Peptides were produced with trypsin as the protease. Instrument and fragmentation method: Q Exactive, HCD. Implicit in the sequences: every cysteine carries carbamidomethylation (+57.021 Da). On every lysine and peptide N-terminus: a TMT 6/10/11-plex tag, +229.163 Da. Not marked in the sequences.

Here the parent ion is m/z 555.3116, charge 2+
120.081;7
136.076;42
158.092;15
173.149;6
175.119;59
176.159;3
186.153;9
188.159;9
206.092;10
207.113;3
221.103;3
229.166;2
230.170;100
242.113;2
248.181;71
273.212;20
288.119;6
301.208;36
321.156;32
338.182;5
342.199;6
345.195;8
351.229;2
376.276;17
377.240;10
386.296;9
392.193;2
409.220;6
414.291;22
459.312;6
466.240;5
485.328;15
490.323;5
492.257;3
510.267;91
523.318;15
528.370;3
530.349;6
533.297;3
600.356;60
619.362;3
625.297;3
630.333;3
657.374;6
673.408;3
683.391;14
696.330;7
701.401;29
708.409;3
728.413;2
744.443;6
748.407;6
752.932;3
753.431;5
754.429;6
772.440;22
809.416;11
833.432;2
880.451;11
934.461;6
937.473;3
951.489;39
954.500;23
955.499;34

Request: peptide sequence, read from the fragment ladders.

The precursor appears at m/z 555.3116 with charge 2+; its neutral mass is 1108.609 Da.

y ladder as read from the C-terminus, with water plus a proton (19.018) as the base:
y1 175.119: +156.101 = R
y2 338.182: +163.063 = Y
y3 409.220: +71.038 = A
y4 510.267: +101.047 = T
y5 625.297: +115.030 = D
y6 696.330: +71.033 = A
y7 809.416: +113.086 = L/I
Step from the final y ion to the whole peptide (MH+): 300.20 = A with the terminal +229.16

b series | from N-terminus | start H+ (1.007):
b1 301.208: +300.201 = A with the terminal +229.16
b2 414.291: +113.083 = L/I
b3 485.328: +71.037 = A
b4 600.356: +115.028 = D
b5 701.401: +101.045 = T
b6 772.440: +71.039 = A
The gap from the last b ion to the whole peptide (MH+, less water) is 319.17, which corresponds to a gap that could be R + Y

Peptide matched to the spectrum: AIADTAYR, computed mass 1108.608 Da. Caveat: nothing in these steps tells L from I.

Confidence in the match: firm, 99%
Matched peaks: y1 175.119 | y2 338.182 | y3 409.220 | y4 510.267 | y5 625.297 | y6 696.330 | y7 809.416 | b1 301.208 | b2 414.291 | b3 485.328 | b4 600.356 | b5 701.401 | b6 772.440 | y1-17 158.092 | y2-17 321.156 | y3-17 392.193 | y4-18 492.257 | b5-18 683.391 | b6-18 754.429 | a1 273.212 | a2 386.296 | a5 673.408 | a6 744.443 | internal ADT 288.119 | Y immonium 136.076 | tag ion 230.170